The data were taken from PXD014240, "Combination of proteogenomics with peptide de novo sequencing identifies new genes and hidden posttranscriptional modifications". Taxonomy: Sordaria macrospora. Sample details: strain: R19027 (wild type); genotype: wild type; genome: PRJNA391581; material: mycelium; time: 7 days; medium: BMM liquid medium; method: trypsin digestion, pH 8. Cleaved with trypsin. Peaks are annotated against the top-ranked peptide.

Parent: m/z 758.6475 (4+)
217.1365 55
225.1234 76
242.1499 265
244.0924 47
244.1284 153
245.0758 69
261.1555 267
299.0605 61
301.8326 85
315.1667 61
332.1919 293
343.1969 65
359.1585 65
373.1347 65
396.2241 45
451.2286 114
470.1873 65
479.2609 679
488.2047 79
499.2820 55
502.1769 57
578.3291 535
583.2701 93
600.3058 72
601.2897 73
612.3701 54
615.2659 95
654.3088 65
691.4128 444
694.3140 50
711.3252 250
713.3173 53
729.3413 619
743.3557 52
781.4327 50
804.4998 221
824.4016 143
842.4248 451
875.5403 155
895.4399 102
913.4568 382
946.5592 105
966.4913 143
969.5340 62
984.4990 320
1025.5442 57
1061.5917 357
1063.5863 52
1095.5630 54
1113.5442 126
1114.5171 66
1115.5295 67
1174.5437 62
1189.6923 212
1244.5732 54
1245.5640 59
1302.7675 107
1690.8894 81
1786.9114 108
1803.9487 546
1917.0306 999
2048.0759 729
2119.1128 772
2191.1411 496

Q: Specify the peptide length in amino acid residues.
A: Its length is 28 residues.

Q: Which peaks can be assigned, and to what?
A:
261.16	y2
332.19	y3
479.26	y4
578.33	y5
691.41	y6
804.50	y7
875.54	y8
1061.59	y10
1189.69	y11
1302.77	y12
1803.95	y16
1917.03	y17
2048.08	y18
2119.11	y19
242.15	b2
343.20	b3
729.34	b7
842.42	b8
913.46	b9
984.50	b10
1115.53	b11
244.13	y2-NH3
315.17	y3-NH3
1786.91	y16-NH3
225.12	b2-NH3
396.22	b4-H2O
583.27	b6-NH3
711.33	b7-H2O
966.49	b10-H2O
244.09	internal NE
245.08	internal DE
359.16	internal TAAD
373.13	internal NEE
502.18	internal NEEE

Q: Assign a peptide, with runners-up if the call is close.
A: LQTAADELAAMLNEEELKDAALLVFANK - 0.99